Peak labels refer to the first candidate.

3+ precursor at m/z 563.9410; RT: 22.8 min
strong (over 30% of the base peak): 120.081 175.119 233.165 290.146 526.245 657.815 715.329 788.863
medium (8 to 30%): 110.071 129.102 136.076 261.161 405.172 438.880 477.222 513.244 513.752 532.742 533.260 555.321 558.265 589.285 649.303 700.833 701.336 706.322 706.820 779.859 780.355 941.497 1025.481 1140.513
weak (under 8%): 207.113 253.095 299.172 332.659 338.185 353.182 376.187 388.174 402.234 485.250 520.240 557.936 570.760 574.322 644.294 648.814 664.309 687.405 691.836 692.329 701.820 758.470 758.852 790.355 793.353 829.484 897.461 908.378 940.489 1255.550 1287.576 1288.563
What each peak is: {"y1+ +R": 175.119, "y2+ +D": 290.146, "y3+ +D": 405.172, "y4+ +K": 533.260, "y5+ +M": 664.309, "y5++": 332.659, "y6+ +E": 793.353, "y7+ +D": 908.378, "y8++ +R": 532.742, "y9++ +L": 589.285, "y10++ +H": 657.815, "y10+++": 438.880, "y11++ +D": 715.329, "y11+++": 477.222, "y12++ +F": 788.863, "y12+++": 526.245, "b2+ +LF": 261.161, "b3+ +D": 376.187, "b4+ +H": 513.244, "b7+ +LRD": 897.461, "b8++ +E": 513.752, "b11++ +MKD": 700.833, "y6-H2O++": 388.174, "y10-H2O++": 648.814, "y10-NH3++": 649.303, "y11-H2O++": 706.322, "y11-NH3++": 706.820, "y12-H2O++": 779.859, "y12-NH3++": 780.355, "b9-NH3+": 1140.513, "b9-NH3++": 570.760, "b11-H2O++": 691.836, "b11-NH3++": 692.329, "a2+": 233.165, "a4+": 485.250, "precursor-H2O+++": 557.936, "precursor-NH3+++": 558.265, "int(DH)": 253.095, "immonium H": 110.071, "immonium F": 120.081, "b11++ iso1": 701.336}
Shortlist:
1) LFDHLRDEMKDDR (confidence 0.99)
Modified residues: none | Molecular formula: C71H112N22O24S | Calculated monoisotopic mass: 1688.7941 Da | Bond coverage: 12 of 12 | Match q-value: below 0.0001 | Protein: Ribonuclease, Rne/Rng family (Celly_1029, F0RE96) | Organism: Cellulophaga lytica | Neutral mass: 1688.801 Da | Stretches of unproven order: none

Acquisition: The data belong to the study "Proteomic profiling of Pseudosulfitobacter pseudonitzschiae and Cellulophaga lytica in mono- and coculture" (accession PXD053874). Species in the dataset: Cellulophaga lytica and Pseudosulfitobacter pseudonitzschiae. Sample conditions: material: cells from agar colonies; medium: RMAR agar (1.2% agar). Proteins were subjected to digestion with trypsin. Instrument: Orbitrap Exploris 480; fragmentation: HCD.